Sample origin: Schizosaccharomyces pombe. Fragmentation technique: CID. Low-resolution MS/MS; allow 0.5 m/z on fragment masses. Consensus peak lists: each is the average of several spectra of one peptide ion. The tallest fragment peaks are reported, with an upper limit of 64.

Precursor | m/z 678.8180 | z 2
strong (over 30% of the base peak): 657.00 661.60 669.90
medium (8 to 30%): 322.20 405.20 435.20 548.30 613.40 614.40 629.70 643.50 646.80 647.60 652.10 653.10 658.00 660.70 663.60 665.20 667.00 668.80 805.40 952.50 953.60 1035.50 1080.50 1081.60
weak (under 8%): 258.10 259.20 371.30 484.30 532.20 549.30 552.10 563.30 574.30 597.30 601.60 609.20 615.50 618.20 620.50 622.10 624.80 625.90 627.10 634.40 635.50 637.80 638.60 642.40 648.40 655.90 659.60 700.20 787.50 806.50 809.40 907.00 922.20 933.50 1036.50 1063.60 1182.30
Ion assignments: 259.20 b2-H2O; 322.20 y2; 405.20 b3; 435.20 y3; 548.30 y4; 549.30 y4 13C; 552.10 b4; 669.90 precursor-H2O++; 787.50 y6-H2O; 805.40 y6; 806.50 y6 13C; 809.40 b6; 952.50 y7; 953.60 y7 13C; 1035.50 b8; 1036.50 b8 13C; 1063.60 y8-NH3; 1080.50 y8; 1081.60 y8 13C
Sequence: M[Oxidation]EQFQELLM[Oxidation]R
Probability: 0.99
Also possible: none in contention
PTMs: oxidation on M1 and oxidation on M9 | Calculated monoisotopic mass: 1355.6214 Da | Backbone bonds with an ion: 6 of 9 | Protein: Vacuolar import and degradation protein 27 (vid27, Q1MTR3) | Position in protein: 336-345 | Species: Schizosaccharomyces pombe | Order taken from the database: M1-E2, Q5-E6, M9-R10